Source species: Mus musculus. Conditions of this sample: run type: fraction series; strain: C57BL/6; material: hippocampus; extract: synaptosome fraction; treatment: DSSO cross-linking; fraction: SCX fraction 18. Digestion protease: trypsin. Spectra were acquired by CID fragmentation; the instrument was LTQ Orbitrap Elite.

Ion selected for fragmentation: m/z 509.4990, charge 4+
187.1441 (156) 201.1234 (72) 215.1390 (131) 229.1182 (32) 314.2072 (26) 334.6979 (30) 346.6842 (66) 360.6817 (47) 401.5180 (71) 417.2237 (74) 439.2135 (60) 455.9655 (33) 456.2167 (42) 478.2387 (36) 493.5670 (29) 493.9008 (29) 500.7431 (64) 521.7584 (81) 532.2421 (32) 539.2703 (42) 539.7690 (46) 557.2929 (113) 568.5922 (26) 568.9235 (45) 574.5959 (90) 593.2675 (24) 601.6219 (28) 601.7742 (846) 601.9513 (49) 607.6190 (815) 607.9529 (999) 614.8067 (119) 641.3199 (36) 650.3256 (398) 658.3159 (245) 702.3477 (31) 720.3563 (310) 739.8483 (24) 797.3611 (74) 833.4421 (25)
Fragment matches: 650.3256: y5, 478.2387: y8^2+ +PHA, 521.7584: y9^2+ +S, 601.7742: y10^2+ +C(cam), 401.5180: y10^3+, 658.3159: y11^2+ +I, 439.2135: y11^3+, 739.8483: y12^2+ +Y, 493.5670: y12^3+, 797.3611: y13^2+ +D, 574.5959: y14^3+ +Q, 607.6190: y15^3+ +V, 455.9655: y15^4+, 215.1390: b2 +TI, 314.2072: b3 +V, 557.2929: b5 +QD, 720.3563: b6 +Y, 833.4421: b7 +I, 417.2237: y3-NH3, 702.3477: b6-H2O, 187.1441: a2, 456.2167: y15^4+ M+1, 493.9008: y12^3+ M+1, 607.9529: y15^3+ M+1
Best match: TIVQDYIC(cam)SPHAESMRK, confident
Calculated mass: 2033.9663 Da
Precursor error: +0.3 ppm
Bond coverage: 9 of 16
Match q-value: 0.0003
Protein match: Ras-specific guanine nucleotide-releasing factor 2 (Rasgrf2, P70392)
Protein positions: 227-243
Precursor neutral mass: 2033.967 Da